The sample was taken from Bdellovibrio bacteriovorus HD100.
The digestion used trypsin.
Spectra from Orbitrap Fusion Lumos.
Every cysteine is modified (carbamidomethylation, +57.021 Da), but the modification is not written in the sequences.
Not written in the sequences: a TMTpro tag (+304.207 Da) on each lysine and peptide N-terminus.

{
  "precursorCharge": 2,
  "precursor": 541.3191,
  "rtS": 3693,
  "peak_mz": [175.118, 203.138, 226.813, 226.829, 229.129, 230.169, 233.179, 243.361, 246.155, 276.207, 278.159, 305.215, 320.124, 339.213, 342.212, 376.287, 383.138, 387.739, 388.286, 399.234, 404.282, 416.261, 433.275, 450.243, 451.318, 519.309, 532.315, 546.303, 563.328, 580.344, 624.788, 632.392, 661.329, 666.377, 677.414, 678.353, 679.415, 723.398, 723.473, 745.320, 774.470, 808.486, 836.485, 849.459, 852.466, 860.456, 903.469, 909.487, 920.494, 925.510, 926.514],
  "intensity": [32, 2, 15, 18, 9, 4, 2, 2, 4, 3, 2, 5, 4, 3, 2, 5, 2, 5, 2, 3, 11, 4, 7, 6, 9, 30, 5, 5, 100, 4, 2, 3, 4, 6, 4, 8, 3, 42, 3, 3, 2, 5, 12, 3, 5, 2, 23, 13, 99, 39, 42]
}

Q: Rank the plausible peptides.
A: {"VDFGIAR": "99%"}

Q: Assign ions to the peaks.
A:
y1	175.118
y2	246.155
y4	416.261
y5	563.328
y6	678.353
b1	404.282
b2	519.309
b3	666.377
b4	723.398
b5	836.485
y2-NH3	229.129
y3-NH3	342.212
y4-NH3	399.234
y5-NH3	546.303
y6-NH3	661.329
a1	376.287
a5	808.486
prec-H2O(2+)	532.315
internal DFG	320.124
cleaved tag	305.215

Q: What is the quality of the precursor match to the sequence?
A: Since the calculated m/z is 541.3199, the error works out to -1.5 ppm.